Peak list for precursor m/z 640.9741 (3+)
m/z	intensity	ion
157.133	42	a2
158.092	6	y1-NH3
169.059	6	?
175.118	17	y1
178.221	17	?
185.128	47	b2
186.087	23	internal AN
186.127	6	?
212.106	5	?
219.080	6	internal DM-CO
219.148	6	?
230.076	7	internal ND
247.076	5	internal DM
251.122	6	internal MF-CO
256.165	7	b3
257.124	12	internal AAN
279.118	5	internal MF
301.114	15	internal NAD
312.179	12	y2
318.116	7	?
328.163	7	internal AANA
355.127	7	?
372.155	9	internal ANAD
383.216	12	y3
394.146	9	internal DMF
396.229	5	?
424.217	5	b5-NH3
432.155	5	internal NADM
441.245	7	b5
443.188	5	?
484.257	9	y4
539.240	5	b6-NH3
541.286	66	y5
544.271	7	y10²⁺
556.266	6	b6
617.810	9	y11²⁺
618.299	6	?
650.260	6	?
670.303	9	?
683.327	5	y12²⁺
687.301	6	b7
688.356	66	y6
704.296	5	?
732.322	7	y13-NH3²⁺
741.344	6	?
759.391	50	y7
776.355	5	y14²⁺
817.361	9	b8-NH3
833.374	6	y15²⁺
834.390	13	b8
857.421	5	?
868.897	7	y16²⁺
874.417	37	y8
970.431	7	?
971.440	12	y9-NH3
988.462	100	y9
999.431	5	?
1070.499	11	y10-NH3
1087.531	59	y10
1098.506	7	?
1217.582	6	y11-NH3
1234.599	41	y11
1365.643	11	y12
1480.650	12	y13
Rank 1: LAANADMFVNDAFGTAHR
Match probability: 99%
Modified residues: none
Theoretical neutral mass: 1919.8948 Da
Error: +2.9 ppm
Bonds covered: 16 of 17

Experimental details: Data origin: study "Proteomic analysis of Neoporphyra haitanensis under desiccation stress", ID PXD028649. The sample material stems from Pyropia haitanensis. Freeze-dried thalli lysed in SDT buffer, acetone-precipitated, trypsin-digested, desalted; peptides fractionated and analysed by nano-LC (Easy-nLC 1200, PepMap C18) MS/MS on an Orbitrap Fusion Lumos; label-free quantification. Experimental condition: material: thalli; treatment: hydrated (control). The digest was prepared with trypsin. Fragmentation by HCD; spectra measured on Orbitrap Fusion Lumos.